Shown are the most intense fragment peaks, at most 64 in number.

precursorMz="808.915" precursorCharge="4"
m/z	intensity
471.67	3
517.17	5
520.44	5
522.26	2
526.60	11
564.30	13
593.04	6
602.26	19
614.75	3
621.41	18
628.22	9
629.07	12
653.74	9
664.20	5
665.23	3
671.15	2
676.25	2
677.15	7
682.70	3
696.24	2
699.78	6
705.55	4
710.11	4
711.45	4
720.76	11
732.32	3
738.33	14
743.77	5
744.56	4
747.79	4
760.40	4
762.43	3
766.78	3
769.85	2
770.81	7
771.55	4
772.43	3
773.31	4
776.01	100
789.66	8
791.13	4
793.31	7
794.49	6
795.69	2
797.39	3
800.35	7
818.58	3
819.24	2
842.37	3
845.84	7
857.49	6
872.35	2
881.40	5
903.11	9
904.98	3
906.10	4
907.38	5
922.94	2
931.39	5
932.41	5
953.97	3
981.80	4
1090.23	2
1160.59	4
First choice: [+229.1629]-EK[+229.1629]PELAEPS[+79.9663]HLNGPSSDLEAAFLSR
How sure: toss-up
Runners-up: [+229.1629]-EK[+229.1629]PELAEPSHLNGPSS[+79.9663]DLEAAFLSR [long shot]; [+229.1629]-EK[+229.1629]PELAEPSHLNGPS[+79.9663]SDLEAAFLSR [long shot]
The site of the modification is ambiguous.
Taxon: Mus musculus
Precursor neutral mass: 3231.631 Da
Annotated peaks under the best match:
522.26: y4
664.20: y6
793.31: y7
564.30: b6++
628.22: b7++
738.33: b16+++
720.76: y20-H2O+++
711.45: b9-H3PO4++

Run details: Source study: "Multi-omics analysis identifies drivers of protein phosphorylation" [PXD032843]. The sample was sourced from Mus musculus. Conditions of this sample: strain: Collaborative Cross strains (mixed in multiplex); material: liver; treatment: fasted 6 hours; extract: Fe-NTA phosphopeptide enrichment; multiplexed samples: male and female mice of 58 Collaborative Cross strains plus pooled reference. Digestion enzyme: trypsin. Fragmented by CID. Fragment tolerance: 0.5 m/z.